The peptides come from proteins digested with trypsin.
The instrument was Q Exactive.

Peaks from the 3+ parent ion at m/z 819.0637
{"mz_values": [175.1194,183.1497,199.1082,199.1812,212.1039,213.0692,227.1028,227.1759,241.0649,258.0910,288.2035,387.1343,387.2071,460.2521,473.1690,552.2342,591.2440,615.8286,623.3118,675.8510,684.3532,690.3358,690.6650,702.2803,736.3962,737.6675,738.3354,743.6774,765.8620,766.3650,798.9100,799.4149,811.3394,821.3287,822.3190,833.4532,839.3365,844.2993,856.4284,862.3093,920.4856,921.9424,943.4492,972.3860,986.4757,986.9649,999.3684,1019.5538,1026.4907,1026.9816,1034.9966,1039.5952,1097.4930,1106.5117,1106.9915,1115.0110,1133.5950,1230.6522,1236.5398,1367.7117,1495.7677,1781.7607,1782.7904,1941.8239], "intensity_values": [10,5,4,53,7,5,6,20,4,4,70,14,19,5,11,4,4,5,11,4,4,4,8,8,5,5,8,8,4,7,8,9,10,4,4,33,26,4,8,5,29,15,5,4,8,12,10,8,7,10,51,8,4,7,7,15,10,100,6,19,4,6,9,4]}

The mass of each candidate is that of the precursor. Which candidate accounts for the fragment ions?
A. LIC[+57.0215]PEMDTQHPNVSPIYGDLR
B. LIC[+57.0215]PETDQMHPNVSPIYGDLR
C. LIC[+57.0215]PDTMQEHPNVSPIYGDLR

A, that is, LIC[+57.0215]PEMDTQHPNVSPIYGDLR. How many b and y ions match? 23 for A, 20 for B and 19 for C.

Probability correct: 99%
Peak assignments: 175.1194 is y1+, 199.1082 is int. PE-CO, 199.1812 is a2+, 212.1039 is int. PN, 227.1028 is int. PE, 227.1759 is b2+, 258.0910 is int. C[+57.0215]P, 288.2035 is y2+, 387.1343 is int. C[+57.0215]PE, 387.2071 is b3+, 460.2521 is y4+, 473.1690 is int. PEMD, 615.8286 is y11++, 623.3118 is y5+, 675.8510 is y12-NH3++, 684.3532 is y12++, 690.3358 is y18+++, 690.6650 is y18+++ M+1, 702.2803 is int. PEMDTQ, 736.3962 is y6+, 743.6774 is y19+++, 798.9100 is y14++, 799.4149 is y14++ M+1, 833.4532 is y7+, 856.4284 is y15++, 920.4856 is y8+, 921.9424 is y16++, 986.4757 is y17++, 1019.5538 is y9+, 1026.4907 is y18-NH3++, 1026.9816 is b18++, 1034.9966 is y18++, 1115.0110 is y19++, 1133.5950 is y10+, 1230.6522 is y11+, 1367.7117 is y12+, 1495.7677 is y13+